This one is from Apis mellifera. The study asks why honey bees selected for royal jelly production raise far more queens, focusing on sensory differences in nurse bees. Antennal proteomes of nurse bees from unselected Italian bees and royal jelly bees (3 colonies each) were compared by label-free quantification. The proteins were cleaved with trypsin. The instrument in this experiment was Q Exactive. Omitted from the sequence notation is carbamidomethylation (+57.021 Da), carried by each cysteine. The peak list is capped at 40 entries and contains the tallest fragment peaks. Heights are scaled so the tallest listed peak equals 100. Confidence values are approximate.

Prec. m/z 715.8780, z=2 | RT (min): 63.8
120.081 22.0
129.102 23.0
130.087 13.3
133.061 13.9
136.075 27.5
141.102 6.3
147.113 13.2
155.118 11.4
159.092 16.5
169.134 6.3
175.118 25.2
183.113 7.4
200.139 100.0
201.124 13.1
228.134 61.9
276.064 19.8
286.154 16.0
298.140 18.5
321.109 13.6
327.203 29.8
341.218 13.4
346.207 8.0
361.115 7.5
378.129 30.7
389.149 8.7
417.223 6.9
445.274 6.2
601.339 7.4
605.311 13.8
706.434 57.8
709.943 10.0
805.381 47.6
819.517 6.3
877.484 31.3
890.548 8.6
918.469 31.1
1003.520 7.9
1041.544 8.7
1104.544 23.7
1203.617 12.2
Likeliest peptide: NIVWIAECVAQK - 0.99
Modified residues: only the fixed ones
Formula: C64H103N17O18S
Precursor mass error: +1.9 ppm
Explained intensity: 54%
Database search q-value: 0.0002
Protein: V-type proton ATPase subunit (409946, A0A7M7R3U8)
Protein's organism: Apis mellifera
Measured neutral mass: 1429.741 Da
Assignments: a2+ = 200.139, b2+ = 228.134, y7+ = 805.381, y8+ = 918.469, b3+ = 327.203, y9+ = 1104.544, y1-H2O+ = 129.102, Imm-W = 159.092, int(VW) = 286.154, y5+ = 605.311, y1-NH3+ = 130.087, y1+ = 147.113, y10+ = 1203.617, int(ECV) = 389.149, y3+ = 346.207, int(AEC) = 361.115, y4+ = 445.274